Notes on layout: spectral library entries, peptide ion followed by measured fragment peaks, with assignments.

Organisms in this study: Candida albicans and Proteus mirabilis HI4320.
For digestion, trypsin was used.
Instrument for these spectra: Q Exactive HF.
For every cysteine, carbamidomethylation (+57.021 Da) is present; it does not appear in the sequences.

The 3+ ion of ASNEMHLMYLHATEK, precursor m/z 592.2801
209.104:100.00
974.575:40.38
192.077:30.64
861.483:30.15
181.109:28.00
251.150:26.51
129.102:25.88 y1-H2O
223.156:25.73
147.113:25.51 y1
448.240:23.01 y4
585.300:22.49 y5
130.087:21.28 y1-NH3
136.076:21.22 immonium Y
131.082:20.59 a2
166.062:20.28
136.087:18.55
377.203:18.18 y3
322.188:18.16 int. LHA
269.107:16.20
746.456:15.88
860.485:14.93
175.119:14.21
992.491:13.84 y8
745.454:12.54
382.192:12.49 int. MHL
258.145:12.26 y2-H2O
159.077:12.23 b2
1105.562:12.16 y9
973.563:12.15
120.081:11.60
244.093:11.38
202.082:11.08
331.125:10.91 int. SNE
545.255:10.58 int. HLMY
567.289:8.91 y5-H2O
276.155:8.58 y2
698.383:8.48 y6
398.150:8.40 int. EMH
658.339:7.97
414.212:7.86 int. YLH
187.145:7.44
240.134:6.84
712.308:6.79
430.231:6.75 y4-H2O
625.271:6.10
216.099:6.01
245.126:5.89 a3
599.224:5.87
993.475:5.85
439.193:5.83 int. HATE
216.398:5.60
252.081:5.58
164.081:5.51
457.202:5.41
310.150:5.33 int. HAT
226.083:5.32
493.223:5.08
194.129:5.00
616.291:4.71
155.081:4.65
783.347:4.56 b7
512.192:4.49 int. NEMH
241.113:4.48
185.056:4.35
Confidence: 99%

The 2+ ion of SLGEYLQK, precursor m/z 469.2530
173.129:100.00 a2
120.081:60.25
136.076:32.08 immonium Y
350.134:23.22 int. GEY
129.103:22.35 y1-H2O
185.165:22.16
258.144:20.59 b3
204.134:16.30
235.107:14.93
315.166:14.62
737.381:14.14 y6
147.113:12.57 y1
257.161:10.58 y2-H2O
333.176:9.43
130.086:9.14 y1-NH3
724.314:8.78
187.072:8.35 int. GE
201.123:8.10 b2
263.103:7.45
275.172:7.14 y2
388.255:6.63 y3
128.107:6.27
551.318:6.22 y4
242.149:6.21 int. LQ
240.134:6.06 b3-H2O
609.284:5.71
444.212:5.47
249.157:5.45 int. YL-CO
392.148:5.27
331.108:4.64
463.225:4.61
591.296:4.25
837.401:4.23
462.221:3.66
229.118:3.19
363.186:3.17
175.119:3.16
473.218:3.06
277.155:2.87 int. YL
143.118:2.82
455.777:2.79
315.130:2.69
169.134:2.61
222.126:2.60
129.066:2.60
159.077:2.58 int. GE-CO
247.107:2.51
405.213:2.47 int. YLQ
274.863:2.46
186.123:2.40
138.231:2.26
Confidence: 99%

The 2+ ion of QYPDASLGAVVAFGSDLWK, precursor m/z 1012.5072
213.087:100.00
264.134:72.12 a2
247.108:69.38
353.147:55.47
284.122:54.69 int. PDA
246.123:46.07
923.461:38.67 y8
333.194:37.11 y2
371.156:31.96 int. PDAS
705.357:31.52 y6
136.076:30.00 immonium Y
187.144:27.54
852.418:27.22 y7
159.092:26.42 immonium W
202.086:25.51
1022.530:23.17 y9
274.118:22.81 b2-H2O
120.081:22.24 immonium F
487.181:21.73 b4-NH3
129.102:19.73 y1-H2O
1249.646:19.36 y12
446.279:18.30 y3
147.113:16.97 y1
215.140:16.58
533.280:16.04
711.363:15.95
228.135:15.91 int. GAV
219.113:15.53
302.838:15.25
1480.688:14.82
466.233:14.72
558.217:14.70 b5-NH3
175.119:14.58
612.291:14.49
478.193:14.17
456.246:14.05
292.129:13.50 b2
1193.633:13.02 y11 iso1
584.306:12.89
1121.578:11.98 y10
199.181:11.51
311.171:11.46
438.235:11.31
373.172:10.89 int. GSDL
561.307:10.82 y4
956.474:10.72
559.243:10.56
185.093:10.46
256.143:10.01
125.071:9.88
407.155:9.74 int. FGSD
1192.634:9.70 y11
223.109:9.66
395.197:9.27
1112.567:9.24
159.078:9.17
1254.607:9.08
577.263:8.87
1365.725:8.84
327.204:8.76 int. GAVV
484.233:8.62
343.162:8.57
627.241:8.40
230.112:8.18
Confidence: 99%